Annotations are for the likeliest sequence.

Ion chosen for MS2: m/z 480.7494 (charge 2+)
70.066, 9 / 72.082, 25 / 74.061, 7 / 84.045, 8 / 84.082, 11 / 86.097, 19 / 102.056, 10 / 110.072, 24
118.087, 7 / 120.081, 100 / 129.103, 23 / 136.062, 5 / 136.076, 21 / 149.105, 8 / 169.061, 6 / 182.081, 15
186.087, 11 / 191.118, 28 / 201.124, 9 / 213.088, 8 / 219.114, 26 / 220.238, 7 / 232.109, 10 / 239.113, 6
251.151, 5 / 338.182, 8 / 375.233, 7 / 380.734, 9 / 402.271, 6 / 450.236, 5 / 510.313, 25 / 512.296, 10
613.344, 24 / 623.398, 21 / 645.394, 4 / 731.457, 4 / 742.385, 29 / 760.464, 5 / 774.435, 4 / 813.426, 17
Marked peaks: 72.082 -> Imm-V | 74.061 -> Imm-T | 84.045 -> Imm-E-H2O | 102.056 -> Imm-E | 110.072 -> Imm-H | 118.087 -> y1 | 120.081 -> Imm-F | 191.118 -> a2 | 201.124 -> y2-H2O | 219.114 -> b2 | 239.113 -> internal-TH | 375.233 -> y3 | 512.296 -> y4 | 613.344 -> y5 | 742.385 -> y6 | 813.426 -> y7
Peptide call: FAETHRTV
Match confidence: very high, 99%
PTMs: none
Chemical formula: C42H65N13O13
Calculated mass: 959.4825 Da
Error: +1.8 ppm
Intensity explained: 57%
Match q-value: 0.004
Organism: Homo sapiens
Neutral mass: 959.484 Da
Order taken from the database: R6-T7

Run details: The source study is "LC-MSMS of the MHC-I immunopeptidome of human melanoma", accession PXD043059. Organism: Homo sapiens. Recorded for this sample: extract: MHC class I immunoprecipitated peptides. Keep in mind that nobody digested this sample with a protease before measuring it. Mass spectrometer used: orbitrap.